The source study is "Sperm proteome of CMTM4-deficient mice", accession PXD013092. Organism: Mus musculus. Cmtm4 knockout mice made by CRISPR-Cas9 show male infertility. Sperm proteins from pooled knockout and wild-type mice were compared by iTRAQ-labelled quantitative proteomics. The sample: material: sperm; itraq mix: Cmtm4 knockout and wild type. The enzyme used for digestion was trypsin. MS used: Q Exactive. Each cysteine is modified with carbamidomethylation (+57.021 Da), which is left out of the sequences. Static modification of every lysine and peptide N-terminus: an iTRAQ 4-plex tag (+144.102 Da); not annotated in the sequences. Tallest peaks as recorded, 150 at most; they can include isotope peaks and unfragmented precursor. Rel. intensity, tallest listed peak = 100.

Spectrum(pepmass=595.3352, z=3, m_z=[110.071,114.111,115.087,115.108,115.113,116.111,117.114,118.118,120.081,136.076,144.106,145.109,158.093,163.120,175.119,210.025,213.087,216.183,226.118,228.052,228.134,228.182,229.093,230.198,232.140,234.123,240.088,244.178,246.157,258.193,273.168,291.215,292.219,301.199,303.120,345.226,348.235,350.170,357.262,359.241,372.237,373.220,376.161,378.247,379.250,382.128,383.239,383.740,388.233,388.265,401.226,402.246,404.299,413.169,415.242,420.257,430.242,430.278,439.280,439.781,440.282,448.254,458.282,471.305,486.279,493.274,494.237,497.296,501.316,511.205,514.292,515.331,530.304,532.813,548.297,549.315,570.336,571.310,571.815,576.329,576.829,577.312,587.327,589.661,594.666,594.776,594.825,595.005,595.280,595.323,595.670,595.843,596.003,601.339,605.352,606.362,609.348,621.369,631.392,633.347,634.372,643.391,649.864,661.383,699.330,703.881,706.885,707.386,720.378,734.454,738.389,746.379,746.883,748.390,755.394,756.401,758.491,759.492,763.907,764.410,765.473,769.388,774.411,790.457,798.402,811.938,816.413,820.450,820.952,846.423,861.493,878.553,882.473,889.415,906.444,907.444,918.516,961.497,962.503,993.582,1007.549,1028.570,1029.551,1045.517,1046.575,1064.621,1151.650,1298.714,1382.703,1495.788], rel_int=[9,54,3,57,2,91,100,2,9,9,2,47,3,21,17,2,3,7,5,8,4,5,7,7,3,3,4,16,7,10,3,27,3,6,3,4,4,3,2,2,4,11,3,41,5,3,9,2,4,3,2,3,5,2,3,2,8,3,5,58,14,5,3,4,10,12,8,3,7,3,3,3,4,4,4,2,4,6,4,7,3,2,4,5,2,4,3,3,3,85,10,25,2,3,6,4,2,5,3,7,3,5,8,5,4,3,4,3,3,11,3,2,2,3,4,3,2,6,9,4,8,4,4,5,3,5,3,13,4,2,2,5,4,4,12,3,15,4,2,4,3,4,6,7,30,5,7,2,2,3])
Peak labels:
291.215 → y1
378.247 → y2
493.274 → y3
765.473 → y4
383.239 → y4^2
878.553 → y5
439.781 → y5^2
993.582 → y6
497.296 → y6^2
1064.621 → y7
532.813 → y7^2
1151.650 → y8
576.329 → y8^2
1298.714 → y9
649.864 → y9^2
706.885 → y10^2
763.907 → y11^2
258.193 → b1
372.237 → b2
486.279 → b3
633.347 → b4
720.378 → b5
906.444 → b7
703.881 → b10^2
755.394 → y11-17^2
889.415 → b7-17
738.389 → b11-18^2
230.198 → a1
458.282 → a3
605.352 → a4
589.661 → p-17^3
376.161 → int. NNF
501.316 → int. DIK
120.081 → immonium F
145.109 → cleaved tag
114.111 → reporter ion
115.108 → reporter ion
115.113 → reporter ion
116.111 → reporter ion
117.114 → reporter ion
118.118 → reporter ion iso1
292.219 → y1 iso1
379.250 → y2 iso1
383.740 → y4^2 iso1
440.282 → y5^2 iso1
576.829 → y8^2 iso1
707.386 → y10^2 iso1
764.410 → y11^2 iso1
907.444 → b7 iso1
Best candidate: INNFSADIKDSK (0.99)
Theoretical neutral mass: 1782.9841 Da
Cleavages seen: 11 of 11
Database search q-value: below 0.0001
Protein match: Plastin-3 (Pls3, Q99K51)
Position in protein: 289-300